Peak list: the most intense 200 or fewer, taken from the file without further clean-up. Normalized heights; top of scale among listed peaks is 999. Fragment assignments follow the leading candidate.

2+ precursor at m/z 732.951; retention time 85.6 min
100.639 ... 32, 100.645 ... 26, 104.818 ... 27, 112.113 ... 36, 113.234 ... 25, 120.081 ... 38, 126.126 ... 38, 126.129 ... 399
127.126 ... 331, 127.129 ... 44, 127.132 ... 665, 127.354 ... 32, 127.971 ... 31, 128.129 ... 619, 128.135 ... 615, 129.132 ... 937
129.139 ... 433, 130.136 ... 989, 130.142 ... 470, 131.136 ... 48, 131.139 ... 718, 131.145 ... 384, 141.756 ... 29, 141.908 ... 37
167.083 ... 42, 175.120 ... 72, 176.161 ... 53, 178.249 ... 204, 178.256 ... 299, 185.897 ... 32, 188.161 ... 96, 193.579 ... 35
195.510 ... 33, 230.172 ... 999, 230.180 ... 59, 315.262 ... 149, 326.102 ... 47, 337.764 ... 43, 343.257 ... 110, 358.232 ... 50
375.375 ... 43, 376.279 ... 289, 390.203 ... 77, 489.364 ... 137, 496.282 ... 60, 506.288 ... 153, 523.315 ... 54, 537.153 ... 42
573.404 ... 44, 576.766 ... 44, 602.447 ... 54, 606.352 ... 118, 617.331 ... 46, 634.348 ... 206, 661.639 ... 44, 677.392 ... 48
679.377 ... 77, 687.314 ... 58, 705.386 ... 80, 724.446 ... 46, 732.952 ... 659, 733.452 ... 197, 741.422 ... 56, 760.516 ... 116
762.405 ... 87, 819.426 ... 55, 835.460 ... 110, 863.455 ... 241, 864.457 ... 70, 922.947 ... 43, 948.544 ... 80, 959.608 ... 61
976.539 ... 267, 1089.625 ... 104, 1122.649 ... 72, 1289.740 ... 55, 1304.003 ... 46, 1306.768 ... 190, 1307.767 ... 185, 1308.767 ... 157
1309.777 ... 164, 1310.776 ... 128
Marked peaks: 126.126: reporter, 126.129: reporter, 127.126: reporter, 127.129: reporter, 127.132: reporter, 128.129: reporter, 128.135: reporter, 129.132: reporter, 129.139: reporter, 130.136: reporter, 130.142: reporter, 131.136: reporter, 131.139: reporter, 131.145: reporter, 230.172: intact tag, 315.262: a(1), 343.257: b(1), 376.279: y(1), 489.364: y(2), 506.288: b(2), 602.447: y(3), 606.352: a(3), 634.348: b(3), 677.392: a(4), 705.386: b(4), 732.952: p^2+, 733.452: p^2+ isotope, 760.516: y(5), 762.405: b(5), 835.460: a(6), 863.455: b(6), 864.457: b(6) isotope, 948.544: a(7), 959.608: y(7), 976.539: b(7), 1089.625: b(8), 1122.649: y(8)
Peptide candidates:
1. (tmt)-LM(diox)QAGTLIK(tmt) [90%]
Modified residues: a TMT 6/10/11-plex tag on the N-terminus, dioxidation on M2 and a TMT 6/10/11-plex tag on K9 | Formula: C59[13C]8H119N13[15N]2O18S | Theoretical neutral mass: 1463.8787 Da | Explained intensity: 78% | Cleavages seen: 8 of 8 | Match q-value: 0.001 | Taxon: Desulfitobacterium hafniense

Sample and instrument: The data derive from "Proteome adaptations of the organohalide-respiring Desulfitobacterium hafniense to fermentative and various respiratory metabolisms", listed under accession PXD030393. Sample from Desulfitobacterium hafniense DCB-2. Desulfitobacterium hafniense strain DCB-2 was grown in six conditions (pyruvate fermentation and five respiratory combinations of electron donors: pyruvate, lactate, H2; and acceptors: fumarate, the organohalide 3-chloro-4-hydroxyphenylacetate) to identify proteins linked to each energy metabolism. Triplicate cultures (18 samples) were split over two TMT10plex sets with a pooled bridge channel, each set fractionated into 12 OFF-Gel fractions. Sample conditions: strain: DCB-2; material: cells; extract: OFF-Gel peptide fraction; fraction: 12. Proteins were digested with trypsin. Instrument: Orbitrap Fusion Lumos; fragmentation: HCD.